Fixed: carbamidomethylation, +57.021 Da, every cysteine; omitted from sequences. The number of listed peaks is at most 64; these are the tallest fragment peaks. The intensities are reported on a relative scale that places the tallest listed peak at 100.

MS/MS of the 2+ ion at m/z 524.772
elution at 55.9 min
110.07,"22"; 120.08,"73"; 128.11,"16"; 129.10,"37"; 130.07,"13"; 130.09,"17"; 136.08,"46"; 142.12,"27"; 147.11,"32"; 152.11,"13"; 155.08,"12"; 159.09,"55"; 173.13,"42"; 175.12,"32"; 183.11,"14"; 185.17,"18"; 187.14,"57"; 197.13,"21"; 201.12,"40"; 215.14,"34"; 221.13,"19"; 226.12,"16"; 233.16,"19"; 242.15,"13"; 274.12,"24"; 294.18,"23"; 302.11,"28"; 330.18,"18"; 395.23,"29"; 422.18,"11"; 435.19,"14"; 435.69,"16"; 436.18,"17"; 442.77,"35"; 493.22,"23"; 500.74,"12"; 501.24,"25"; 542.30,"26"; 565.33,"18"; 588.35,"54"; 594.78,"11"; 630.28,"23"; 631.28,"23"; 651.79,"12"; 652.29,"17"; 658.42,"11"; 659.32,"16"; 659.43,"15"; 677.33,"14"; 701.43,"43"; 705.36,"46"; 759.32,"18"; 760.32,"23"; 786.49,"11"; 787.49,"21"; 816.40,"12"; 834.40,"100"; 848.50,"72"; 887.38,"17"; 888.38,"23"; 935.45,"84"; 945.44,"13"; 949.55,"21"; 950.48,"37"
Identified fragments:
- y1, 147.11
- y2, 294.18
- y3, 395.23
- y4, 542.30
- y5, 705.36
- y6, 834.40
- y7, 935.45
- b2, 215.14
- y1-H2O, 129.10
- y1-NH3, 130.09
- y6-H2O, 816.40
- b2-H2O, 197.13
- a2, 187.14
- imm F, 120.08
- imm Y, 136.08
Hits:
  LTEYFTFK [99%]
Modifications: none | Formula: C52H73N9O14 | Intensity explained: 37% | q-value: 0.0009 | Precursor neutral mass: 1047.529 Da | Termini: one end was not made by the enzyme

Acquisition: The sample was obtained from Mus musculus. Experimental condition: material: primary myoblasts; genotype: floxed control (Tnf flox); time: 2 days differentiation; extract: cytoplasmic protein fraction. Proteolysis was carried out with trypsin. Recorded with HCD fragmentation (instrument: Orbitrap Exploris 480).